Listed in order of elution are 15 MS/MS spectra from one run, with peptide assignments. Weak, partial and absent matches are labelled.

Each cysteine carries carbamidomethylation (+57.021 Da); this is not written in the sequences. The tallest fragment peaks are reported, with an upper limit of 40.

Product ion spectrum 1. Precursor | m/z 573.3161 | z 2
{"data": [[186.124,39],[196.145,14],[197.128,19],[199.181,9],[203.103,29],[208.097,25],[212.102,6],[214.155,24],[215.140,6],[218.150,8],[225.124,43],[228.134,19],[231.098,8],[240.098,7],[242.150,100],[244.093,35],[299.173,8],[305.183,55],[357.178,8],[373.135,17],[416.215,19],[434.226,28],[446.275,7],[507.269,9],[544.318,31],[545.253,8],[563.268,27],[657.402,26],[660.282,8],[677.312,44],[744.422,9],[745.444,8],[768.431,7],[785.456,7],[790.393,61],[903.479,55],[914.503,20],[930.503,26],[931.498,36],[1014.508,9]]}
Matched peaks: a2 = 214.155 | y2 = 218.150 | b2-NH3 = 225.124 | internal LN = 228.134 | b2 = 242.150 | internal NE = 244.093 | y3 = 305.183 | internal LNE = 357.178 | internal NEE = 373.135 | y4-H2O = 416.215 | y4 = 434.226 | y9-H2O^2 = 507.269 | y5-H2O = 545.253 | y5 = 563.268 | y6-NH3 = 660.282 | y6 = 677.312 | y7 = 790.393 | y8 = 903.479 | y9-NH3 = 1014.508
Assignment: IQILNEESAK as its M+1 isotope, very high, 99%
Elemental formula: C49H85N13O18; Intensity explained: 63%; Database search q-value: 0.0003

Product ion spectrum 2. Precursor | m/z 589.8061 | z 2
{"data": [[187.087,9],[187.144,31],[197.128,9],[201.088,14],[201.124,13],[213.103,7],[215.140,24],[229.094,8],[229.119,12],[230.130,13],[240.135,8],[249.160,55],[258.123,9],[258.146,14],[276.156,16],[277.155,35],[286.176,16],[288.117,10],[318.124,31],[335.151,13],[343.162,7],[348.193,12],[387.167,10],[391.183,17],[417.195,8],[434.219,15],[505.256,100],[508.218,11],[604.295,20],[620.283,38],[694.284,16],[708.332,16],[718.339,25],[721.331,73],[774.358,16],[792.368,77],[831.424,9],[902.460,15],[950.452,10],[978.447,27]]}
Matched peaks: internal NGG = 229.094 | a2 = 249.160 | y2-H2O = 258.146 | y2 = 276.156 | b2 = 277.155 | b3 = 348.193 | y3 = 391.183 | y6 = 604.295 | y7 = 718.339 | y8 = 831.424 | y9 = 902.460
Assignment: LYAINGGVDEK, very high, 99%
Elemental formula: C52H83N13O18; Mass error: -0.2 ppm; Intensity explained: 26%; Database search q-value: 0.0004; Termini: one end was not made by the enzyme

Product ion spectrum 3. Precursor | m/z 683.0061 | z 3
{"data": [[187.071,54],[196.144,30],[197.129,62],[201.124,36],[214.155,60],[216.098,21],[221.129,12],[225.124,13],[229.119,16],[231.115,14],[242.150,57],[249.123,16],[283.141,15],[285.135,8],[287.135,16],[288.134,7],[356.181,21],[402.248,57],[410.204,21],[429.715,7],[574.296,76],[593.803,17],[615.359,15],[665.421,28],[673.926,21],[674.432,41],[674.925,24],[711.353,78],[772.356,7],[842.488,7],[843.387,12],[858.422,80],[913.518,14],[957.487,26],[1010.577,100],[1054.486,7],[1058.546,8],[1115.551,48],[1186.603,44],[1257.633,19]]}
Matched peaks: internal GE = 187.071 | internal TV = 201.124 | a2 = 214.155 | internal TN = 216.098 | internal FT-CO = 221.129 | b2-NH3 = 225.124 | internal DI = 229.119 | internal FT-H2O = 231.115 | b2 = 242.150 | internal FT = 249.123 | internal FH = 285.135 | internal TNA = 287.135 | y6^2 = 356.181 | y3 = 402.248 | b4-H2O = 410.204 | y7^2 = 429.715 | y5 = 574.296 | y11^2 = 593.803 | y6 = 711.353 | b7-H2O = 772.356 | y7 = 858.422 | y8 = 957.487 | y9 = 1058.546 | y10 = 1115.551 | y11 = 1186.603 | y12 = 1257.633
Assignment: QIGEFTNAAGTVFHGDINR, very high, 99%
Elemental formula: C89H135N27O29; Mass error: +2.2 ppm; Intensity explained: 68%; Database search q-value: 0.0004; Termini: one end was not made by the enzyme

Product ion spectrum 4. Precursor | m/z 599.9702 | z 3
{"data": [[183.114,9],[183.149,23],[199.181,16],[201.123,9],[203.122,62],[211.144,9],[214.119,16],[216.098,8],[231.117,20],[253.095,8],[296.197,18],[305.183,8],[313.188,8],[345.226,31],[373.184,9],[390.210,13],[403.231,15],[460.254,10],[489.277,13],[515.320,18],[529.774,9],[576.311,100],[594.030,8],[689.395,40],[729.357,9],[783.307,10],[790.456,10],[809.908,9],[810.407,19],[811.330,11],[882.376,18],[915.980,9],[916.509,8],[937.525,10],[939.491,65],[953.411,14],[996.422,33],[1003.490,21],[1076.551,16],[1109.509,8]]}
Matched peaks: b2 = 214.119 | b3 = 313.188 | y3-NH3 = 373.184 | y3 = 390.210 | y4 = 489.277 | y5 = 576.311 | y6 = 689.395 | b8 = 882.376 | b9 = 996.422 | b10 = 1109.509
Assignment: [Carbamyl]-AVVMDHDANIISVSQR, moderate, 80%

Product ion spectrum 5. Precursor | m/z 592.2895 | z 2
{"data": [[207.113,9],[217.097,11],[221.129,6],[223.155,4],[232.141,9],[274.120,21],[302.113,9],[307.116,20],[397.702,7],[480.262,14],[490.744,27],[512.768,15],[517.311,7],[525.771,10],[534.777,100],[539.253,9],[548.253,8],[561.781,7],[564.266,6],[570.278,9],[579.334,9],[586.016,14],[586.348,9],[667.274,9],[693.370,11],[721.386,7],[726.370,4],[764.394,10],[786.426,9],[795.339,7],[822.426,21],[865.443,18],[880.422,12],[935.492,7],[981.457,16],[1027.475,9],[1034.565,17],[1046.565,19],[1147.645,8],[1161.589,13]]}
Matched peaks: a2 = 274.120 | b2 = 302.113 | y4 = 517.311 | y8-H2O^2 = 525.771 | y8^2 = 534.777 | b5 = 667.274 | y6-NH3 = 764.394 | b6 = 795.339 | y7-NH3 = 865.443
Assignment: DWTIEQITR with a sodium ion in place of a proton (+21.982 Da); the site is not settled, high, 90%

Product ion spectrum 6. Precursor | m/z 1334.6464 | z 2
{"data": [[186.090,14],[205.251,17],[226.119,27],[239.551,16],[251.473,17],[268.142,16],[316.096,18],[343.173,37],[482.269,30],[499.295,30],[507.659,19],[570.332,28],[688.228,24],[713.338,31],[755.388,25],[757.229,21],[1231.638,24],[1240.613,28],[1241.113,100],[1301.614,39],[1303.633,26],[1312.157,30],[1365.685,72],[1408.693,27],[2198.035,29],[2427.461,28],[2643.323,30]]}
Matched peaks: b3 = 343.173 | y4-NH3 = 482.269 | y4 = 499.295 | y5 = 570.332 | y21^2 = 1240.613 | y21^2+i = 1241.113 | b11 = 1301.614 | y12 = 1365.685
Assignment: ADRQPEFTQIDVETSFMTAPQVR as its M+2 isotope, low, 60%

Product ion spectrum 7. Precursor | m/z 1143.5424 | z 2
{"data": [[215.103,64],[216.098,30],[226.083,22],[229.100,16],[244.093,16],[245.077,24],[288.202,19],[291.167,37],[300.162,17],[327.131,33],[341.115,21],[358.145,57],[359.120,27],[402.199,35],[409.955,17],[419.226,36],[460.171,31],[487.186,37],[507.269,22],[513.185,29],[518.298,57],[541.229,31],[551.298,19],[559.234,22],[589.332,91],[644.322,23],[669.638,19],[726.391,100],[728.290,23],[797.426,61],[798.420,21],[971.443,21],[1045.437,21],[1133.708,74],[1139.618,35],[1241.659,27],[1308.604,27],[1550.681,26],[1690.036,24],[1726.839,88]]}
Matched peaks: b2 = 215.103 | internal NT = 216.098 | internal EN-H2O = 226.083 | internal PM = 229.100 | internal EN = 244.093 | internal DE = 245.077 | y3 = 291.167 | internal PME = 358.145 | internal DEN = 359.120 | y4-NH3 = 402.199 | y4 = 419.226 | internal DENT = 460.171 | internal PMEE = 487.186 | y5 = 518.298 | b5-H2O = 541.229 | b5 = 559.234 | y6 = 589.332 | y7 = 726.391 | y8 = 797.426 | y12 = 1139.618 | y17 = 1726.839
Assignment: VDENTPMEETASALAHAVQSGK as its M+1 isotope, high, 90%
Elemental formula: C94H153N27O37S; Intensity explained: 66%; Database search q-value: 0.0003

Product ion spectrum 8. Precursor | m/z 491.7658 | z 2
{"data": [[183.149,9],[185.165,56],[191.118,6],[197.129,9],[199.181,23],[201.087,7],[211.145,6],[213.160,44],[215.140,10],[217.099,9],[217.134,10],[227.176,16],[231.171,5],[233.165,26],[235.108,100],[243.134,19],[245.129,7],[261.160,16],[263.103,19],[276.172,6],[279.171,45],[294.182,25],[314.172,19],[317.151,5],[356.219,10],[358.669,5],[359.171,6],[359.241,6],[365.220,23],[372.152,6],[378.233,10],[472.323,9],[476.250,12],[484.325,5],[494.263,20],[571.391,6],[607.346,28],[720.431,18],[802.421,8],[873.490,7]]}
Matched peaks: a2 = 235.108 | b2 = 263.103 | y2-H2O = 276.172 | y2 = 294.182 | internal IEA = 314.172 | internal IIE = 356.219 | y3 = 365.220 | y4-H2O = 476.250 | y4 = 494.263 | y5 = 607.346 | y6 = 720.431
Assignment: DFIIEAFK, very high, 99%
Elemental formula: C48H71N9O13; Mass error: -0.1 ppm; Intensity explained: 41%; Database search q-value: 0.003; Termini: one end was not made by the enzyme

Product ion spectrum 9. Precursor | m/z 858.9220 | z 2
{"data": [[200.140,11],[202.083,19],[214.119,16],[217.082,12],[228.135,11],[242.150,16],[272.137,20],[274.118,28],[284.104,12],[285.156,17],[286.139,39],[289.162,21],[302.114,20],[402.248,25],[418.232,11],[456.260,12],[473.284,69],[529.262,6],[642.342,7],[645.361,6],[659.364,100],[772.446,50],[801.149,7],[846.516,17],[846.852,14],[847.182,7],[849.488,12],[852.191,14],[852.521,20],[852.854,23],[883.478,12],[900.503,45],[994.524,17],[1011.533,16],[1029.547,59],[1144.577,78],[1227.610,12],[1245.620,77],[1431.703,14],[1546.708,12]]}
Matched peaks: internal LN-CO = 200.140 | internal TD = 217.082 | internal LN = 228.135 | internal QI = 242.150 | y2-NH3 = 272.137 | internal DW-CO = 274.118 | b3 = 286.139 | y2 = 289.162 | internal DW = 302.114 | y3 = 402.248 | y4-NH3 = 456.260 | y4 = 473.284 | y5-NH3 = 642.342 | y5 = 659.364 | y6 = 772.446 | y7-NH3 = 883.478 | y7 = 900.503 | y8-H2O = 1011.533 | y8 = 1029.547 | y9 = 1144.577 | y10-H2O = 1227.610 | y10 = 1245.620 | y11 = 1431.703
Assignment: VADWTDEQIWALNR, very high, 99%
Elemental formula: C77H113N21O24; Mass error: +1.6 ppm; Intensity explained: 77%; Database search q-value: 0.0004; Termini: one end was not made by the enzyme

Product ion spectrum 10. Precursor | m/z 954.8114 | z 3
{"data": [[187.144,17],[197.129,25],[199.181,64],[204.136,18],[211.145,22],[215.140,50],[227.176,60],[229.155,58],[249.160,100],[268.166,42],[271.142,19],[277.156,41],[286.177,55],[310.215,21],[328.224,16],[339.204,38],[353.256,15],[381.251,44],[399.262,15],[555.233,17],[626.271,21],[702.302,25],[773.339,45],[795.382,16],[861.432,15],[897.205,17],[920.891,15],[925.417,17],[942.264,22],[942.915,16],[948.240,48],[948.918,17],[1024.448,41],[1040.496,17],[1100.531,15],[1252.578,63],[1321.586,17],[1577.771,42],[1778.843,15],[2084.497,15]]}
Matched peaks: a2 = 199.181 | y2-H2O = 211.145 | b2 = 227.176 | y2 = 229.155 | internal LTA-H2O = 268.166 | internal LTA = 286.177 | b3-H2O = 310.215 | b3 = 328.224 | b4-H2O = 381.251 | b4 = 399.262 | y10 = 1040.496 | y12 = 1252.578
Assignment: LLTALAGMSAAHFPVEPDSGTTQEAHPL as its M+1 isotope, high, 90%
Elemental formula: C126H197N33O41S; Intensity explained: 39%; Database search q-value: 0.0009

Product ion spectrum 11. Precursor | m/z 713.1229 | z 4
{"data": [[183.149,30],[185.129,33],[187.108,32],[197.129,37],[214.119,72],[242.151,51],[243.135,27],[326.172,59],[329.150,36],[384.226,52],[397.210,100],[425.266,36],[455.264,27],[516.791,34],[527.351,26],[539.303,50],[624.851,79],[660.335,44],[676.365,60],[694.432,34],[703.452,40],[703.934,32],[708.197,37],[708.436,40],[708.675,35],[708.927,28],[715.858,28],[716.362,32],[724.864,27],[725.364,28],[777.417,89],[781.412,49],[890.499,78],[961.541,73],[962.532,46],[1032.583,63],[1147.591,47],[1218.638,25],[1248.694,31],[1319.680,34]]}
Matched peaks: internal AI = 185.129 | b3 = 214.119 | internal AIG = 242.151 | internal LE = 243.135 | b5 = 384.226 | y3 = 425.266 | y9^2 = 516.791 | y4 = 539.303 | y12^2 = 660.335 | y5 = 676.365 | y13-H2O^2 = 715.858 | y13-NH3^2 = 716.362 | y13^2 = 724.864 | y13^2+i = 725.364 | y6 = 777.417 | y14^2 = 781.412 | y7 = 890.499 | y8 = 961.541 | y9 = 1032.583 | y10 = 1147.591 | y11 = 1218.638 | y12 = 1319.680
Assignment: AAAIGIAMGSGTDVALETADAALTHNHLR as its M+2 isotope, high, 90%
Elemental formula: C120H199N37O41S; Intensity explained: 58%; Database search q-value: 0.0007

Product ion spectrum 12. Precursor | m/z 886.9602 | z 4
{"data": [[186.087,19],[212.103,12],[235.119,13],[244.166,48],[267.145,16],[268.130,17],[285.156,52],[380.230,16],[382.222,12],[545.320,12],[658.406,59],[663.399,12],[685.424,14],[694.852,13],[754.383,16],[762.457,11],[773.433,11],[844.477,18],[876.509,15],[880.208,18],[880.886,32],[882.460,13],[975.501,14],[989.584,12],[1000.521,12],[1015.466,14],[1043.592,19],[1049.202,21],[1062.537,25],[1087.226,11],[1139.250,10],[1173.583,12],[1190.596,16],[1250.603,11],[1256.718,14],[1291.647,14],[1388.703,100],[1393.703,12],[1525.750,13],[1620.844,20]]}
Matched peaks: b2 = 186.087 | internal HP = 235.119 | b3-H2O = 267.145 | b3-NH3 = 268.130 | b3 = 285.156 | b4-H2O = 380.230 | internal PQR = 382.222 | y4 = 545.320 | y5 = 658.406 | internal PQRPAL = 663.399 | y12^2 = 694.852 | y13-H2O^2 = 754.383 | y6 = 773.433 | y7 = 844.477 | b8 = 876.509 | y8 = 975.501 | b18-H2O^2 = 1000.521 | b10-NH3 = 1043.592 | y27^3 = 1049.202 | y9 = 1062.537 | y10-NH3 = 1173.583 | y10 = 1190.596 | b12-NH3 = 1256.718 | y11 = 1291.647 | y12 = 1388.703 | y13 = 1525.750 | y28-H2O^2 = 1620.844
Assignment: QGVLPQRPALVNLQCDIDHPTQSMADLAWLR as its M+2 isotope, high, 85%
Elemental formula: C154H248N46O46S2; Intensity explained: 73%; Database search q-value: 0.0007

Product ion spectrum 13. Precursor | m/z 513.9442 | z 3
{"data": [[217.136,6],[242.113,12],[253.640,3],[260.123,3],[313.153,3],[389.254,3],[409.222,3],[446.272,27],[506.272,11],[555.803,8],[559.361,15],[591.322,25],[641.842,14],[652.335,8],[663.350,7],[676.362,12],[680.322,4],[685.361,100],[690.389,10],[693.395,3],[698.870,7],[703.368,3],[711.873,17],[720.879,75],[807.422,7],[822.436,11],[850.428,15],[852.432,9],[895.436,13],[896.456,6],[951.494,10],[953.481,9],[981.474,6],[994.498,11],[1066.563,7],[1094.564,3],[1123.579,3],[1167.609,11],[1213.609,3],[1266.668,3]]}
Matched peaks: internal AST-H2O = 242.113 | internal AST = 260.123 | y3 = 389.254 | y4 = 446.272 | y9^2 = 506.272 | y10^2 = 555.803 | y5 = 559.361 | y11^2 = 591.322 | y12^2 = 641.842 | y13-H2O^2 = 676.362 | y13^2 = 685.361 | y6 = 690.389 | y14-H2O^2 = 711.873 | y14^2 = 720.879 | a9 = 822.436 | b9 = 850.428 | y8-NH3 = 895.436 | a10 = 953.481 | b10 = 981.474 | y9-NH3 = 994.498 | a11 = 1066.563 | b11 = 1094.564
Assignment: VASTAVVAEMLGLTR and a sodium ion in place of a proton (+21.982 Da), position not fixed by the fragments, high, 90%

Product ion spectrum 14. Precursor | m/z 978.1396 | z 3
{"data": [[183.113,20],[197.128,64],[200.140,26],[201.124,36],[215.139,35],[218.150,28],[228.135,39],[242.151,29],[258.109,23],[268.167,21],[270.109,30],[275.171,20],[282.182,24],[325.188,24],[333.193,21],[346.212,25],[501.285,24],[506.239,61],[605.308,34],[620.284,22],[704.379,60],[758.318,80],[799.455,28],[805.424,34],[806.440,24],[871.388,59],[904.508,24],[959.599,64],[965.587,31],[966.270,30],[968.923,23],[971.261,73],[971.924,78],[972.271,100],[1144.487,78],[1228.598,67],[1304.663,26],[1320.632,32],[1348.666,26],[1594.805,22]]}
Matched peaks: y2-H2O = 200.140 | y2-NH3 = 201.124 | y2 = 218.150 | b3 = 258.109 | y3 = 275.171 | y4 = 346.212 | y5 = 506.239 | y6 = 605.308 | b12-H2O^2 = 620.284 | y7 = 704.379 | b7 = 758.318 | y8 = 805.424 | b8 = 871.388 | y9 = 904.508 | b11 = 1144.487 | y13 = 1304.663 | b25-H2O^2 = 1320.632
Assignment: GAEHTFDISADLQ[Deamidated]ELANTNVTVVCAGAK, low, 55%; GAEHTFDISADLQELANTNVTVVCAGAK as its M+1 isotope, very low, 20%; GAEHTFDISADLQELANTN[Deamidated]VTVVCAGAK, very low, 10%; GAEHTFDISADLQELAN[Deamidated]TNVTVVCAGAK, very low, 5%
Deamidation and a 13C precursor both add about 1 Da.

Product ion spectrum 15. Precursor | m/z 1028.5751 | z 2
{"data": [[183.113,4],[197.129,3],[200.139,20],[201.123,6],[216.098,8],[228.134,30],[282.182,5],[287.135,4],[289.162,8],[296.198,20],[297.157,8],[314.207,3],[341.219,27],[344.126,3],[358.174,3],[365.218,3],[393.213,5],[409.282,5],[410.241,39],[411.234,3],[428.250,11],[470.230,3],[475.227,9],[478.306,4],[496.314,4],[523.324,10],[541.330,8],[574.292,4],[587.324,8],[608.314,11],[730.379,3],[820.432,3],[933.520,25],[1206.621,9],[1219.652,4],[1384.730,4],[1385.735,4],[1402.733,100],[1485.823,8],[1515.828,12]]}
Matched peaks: internal LS-H2O = 183.113 | internal PV = 197.129 | a2 = 200.139 | internal LS = 201.123 | b2 = 228.134 | y2 = 289.162 | internal LLS-H2O = 296.198 | internal LLS = 314.207 | b3 = 341.219 | b4-H2O = 410.241 | b4 = 428.250 | y4 = 475.227 | b5-H2O = 523.324 | b5 = 541.330 | y5 = 574.292 | y7 = 820.432 | y8 = 933.520 | y11 = 1206.621 | y13-H2O = 1384.730 | y13-H2O+i = 1385.735 | y13 = 1402.733 | y14 = 1515.828
Assignment: NLLSLLPVGTDIFVVGENR, very high, 99%
Elemental formula: C93H154N24O28; Mass error: -0.4 ppm; Intensity explained: 80%; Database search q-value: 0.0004; Termini: one end was not made by the enzyme

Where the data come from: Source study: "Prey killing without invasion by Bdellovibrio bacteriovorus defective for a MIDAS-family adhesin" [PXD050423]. Proteomics of empty E. coli prey bdelloplasts left after predation by a Bdellovibrio bacteriovorus mutant lacking the MIDAS adhesin gene bd0875. The aim was to show that predator proteins secreted during failed invasion remain in the dead prey. A single enriched sample was analysed. Sample details: organism: Escherichia coli prey with Bdellovibrio bacteriovorus predator; strain: B. bacteriovorus HD100 Δbd0875 on E. coli S17-1; material: empty bdelloplasts enriched by Percoll gradient; genotype: predator deletion of bd0875 (MIDAS adhesin). Digestion protease: trypsin. Mass spectrometer: Q Exactive. Fragmentation method: HCD.